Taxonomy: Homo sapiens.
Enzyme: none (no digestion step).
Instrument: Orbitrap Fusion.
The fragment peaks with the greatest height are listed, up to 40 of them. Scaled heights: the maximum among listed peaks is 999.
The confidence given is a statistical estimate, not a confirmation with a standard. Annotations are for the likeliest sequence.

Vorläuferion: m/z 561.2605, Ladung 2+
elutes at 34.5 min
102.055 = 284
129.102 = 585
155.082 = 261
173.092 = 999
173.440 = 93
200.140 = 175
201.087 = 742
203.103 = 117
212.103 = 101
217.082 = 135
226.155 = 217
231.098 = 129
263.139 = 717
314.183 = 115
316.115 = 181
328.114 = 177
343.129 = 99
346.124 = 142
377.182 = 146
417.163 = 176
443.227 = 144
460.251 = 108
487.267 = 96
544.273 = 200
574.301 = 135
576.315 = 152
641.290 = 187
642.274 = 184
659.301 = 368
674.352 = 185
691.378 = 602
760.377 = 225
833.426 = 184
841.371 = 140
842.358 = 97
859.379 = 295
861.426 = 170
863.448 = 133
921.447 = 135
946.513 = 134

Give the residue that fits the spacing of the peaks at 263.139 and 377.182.
The step is 114.043; asparagine (N) has residue mass 114.043 and matches it.

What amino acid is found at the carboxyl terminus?
Phenylalanine (F).

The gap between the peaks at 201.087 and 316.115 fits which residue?
Spacing 115.028 -> aspartate (D), residue mass 115.027.

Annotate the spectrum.
263.139  y_2
377.182  y_3
576.315  y_5
201.087  b_2
316.115  b_3
417.163  b_4
859.379  b_8
487.267  y_4-H2O
841.371  b_8-H2O
842.358  b_8-NH3
173.092  a_2
314.183  AKN internal
328.114  EDT-H2O internal
346.124  EDT internal
443.227  EAKN internal
102.055  E immonium

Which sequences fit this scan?
1. AEDTEAKNPF: 99%